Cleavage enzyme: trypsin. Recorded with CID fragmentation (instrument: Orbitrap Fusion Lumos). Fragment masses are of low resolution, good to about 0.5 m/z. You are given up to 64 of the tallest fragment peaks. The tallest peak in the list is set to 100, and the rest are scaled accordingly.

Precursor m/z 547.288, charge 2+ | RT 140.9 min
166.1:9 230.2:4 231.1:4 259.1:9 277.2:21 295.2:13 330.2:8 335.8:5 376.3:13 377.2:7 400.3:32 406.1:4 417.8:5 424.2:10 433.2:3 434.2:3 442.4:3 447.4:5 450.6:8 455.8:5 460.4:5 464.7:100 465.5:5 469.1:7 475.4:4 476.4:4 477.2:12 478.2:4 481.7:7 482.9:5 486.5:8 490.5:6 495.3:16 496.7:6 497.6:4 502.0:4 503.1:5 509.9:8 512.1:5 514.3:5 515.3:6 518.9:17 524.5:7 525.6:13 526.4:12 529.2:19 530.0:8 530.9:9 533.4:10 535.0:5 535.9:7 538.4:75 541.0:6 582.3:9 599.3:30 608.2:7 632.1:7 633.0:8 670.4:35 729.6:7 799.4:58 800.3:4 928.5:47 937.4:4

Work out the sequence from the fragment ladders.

Taking the precursor at m/z 547.288 with its charge of 2+, we get a neutral mass of 1092.561 Da.

y ladder (C-terminus first), start = water + proton (19.018):
y1 166.1: +147.1 = F
y2 295.2: +129.1 = E
y3 424.2: +129.0 = E
y4 495.3: +71.1 = A
y5 608.2: +112.9 = L/I
Between the last y ion and the whole peptide (MH+): 485.4 = perhaps Q + Q, after taking off the terminal +229.16

The b ions, taken from the N-terminus, build up from a proton (1.007):
b 599.3: +598.3 = a gap that this step does not resolve
b 670.4: +71.1 = A
b 799.4: +129.0 = E
b 928.5: +129.1 = E
From the last b ion up to MH+ less water: 147.1 = F

Partial sequence: {485.4}LAEEF. L = Leu or Ile.

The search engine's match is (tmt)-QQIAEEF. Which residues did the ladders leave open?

Gap 485.4 -> (tmt)-QQ (485.280)
Peptide mass: 1092.565 Da (calculated).

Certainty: 99%
What each peak is: 166.1 is y1, 295.2 is y2, 424.2 is y3, 495.3 is y4, 608.2 is y5, 599.3 is b3, 670.4 is b4, 799.4 is b5, 928.5 is b6, 277.2 is y2-H2O, 406.1 is y3-H2O, 477.2 is y4-H2O, 582.3 is b3-NH3, 330.2 is a1, 538.4 is prec-H2O²⁺, 478.2 is y4-H2O+i, 800.3 is b5+i